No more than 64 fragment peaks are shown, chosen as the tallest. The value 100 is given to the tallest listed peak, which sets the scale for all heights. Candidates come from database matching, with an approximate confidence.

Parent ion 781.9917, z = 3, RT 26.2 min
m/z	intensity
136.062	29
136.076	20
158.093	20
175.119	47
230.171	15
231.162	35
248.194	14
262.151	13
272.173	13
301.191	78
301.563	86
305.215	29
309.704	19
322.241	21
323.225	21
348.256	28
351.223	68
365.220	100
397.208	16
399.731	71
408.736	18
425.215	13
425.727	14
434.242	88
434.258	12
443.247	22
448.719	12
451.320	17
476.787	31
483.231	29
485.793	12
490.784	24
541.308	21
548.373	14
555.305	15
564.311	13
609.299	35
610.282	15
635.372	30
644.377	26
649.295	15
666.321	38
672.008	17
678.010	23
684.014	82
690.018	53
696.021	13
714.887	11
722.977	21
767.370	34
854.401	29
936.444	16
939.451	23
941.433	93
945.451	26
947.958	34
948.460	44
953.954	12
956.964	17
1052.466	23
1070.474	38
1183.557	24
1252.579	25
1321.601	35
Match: [TMTpro]-RAS[Phospho]QS[Phospho]S[Phospho]LESSTGPSYSR (confidence 0.98)
PTMs: a TMTpro tag on the N-terminus, phosphorylation on S3, phosphorylation on S5 and phosphorylation on S6
Chemical formula: C80[13C]7H146N25[15N]2O42P3
Monoisotopic mass: 2342.9507 Da
Precursor error: +1.1 ppm
Intensity explained: 37%
Bond coverage: 11 of 16
Protein match: Regulating synaptic membrane exocytosis protein 2 (Rims2, Q9EQZ7)
Protein positions: 1513-1529
Neutral mass: 2342.953 Da
Order not fixed by the main ion series: A2-S6, P13-S14
Annotated peaks: 175.12 y(1) +R; 262.15 y(2) +S; 425.22 y(3) +Y; 609.30 y(5) +PS; 666.32 y(6) +G; 767.37 y(7) +T; 854.40 y(8) +S; 941.43 y(9) +S; 1070.47 y(10) +E; 1183.56 y(11) +L; 231.16 b(1)++ +[TMTpro]-R; 158.09 y(1)-NH3; 649.30 y(6)-NH3; 1052.47 y(10)-H2O; 1252.58 y(12)-H3PO4; 301.19 b(3)-H3PO4++; 365.22 b(4)-H3PO4++; 448.72 b(5)-H3PO4++; 136.08 immonium Y; 305.22 whole tag

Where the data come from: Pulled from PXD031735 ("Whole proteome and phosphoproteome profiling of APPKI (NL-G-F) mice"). Species: Mus musculus. Recorded for this sample: material: brain. Enzymatic digestion was performed using trypsin. Fragmentation by HCD; spectra measured on Q Exactive HF.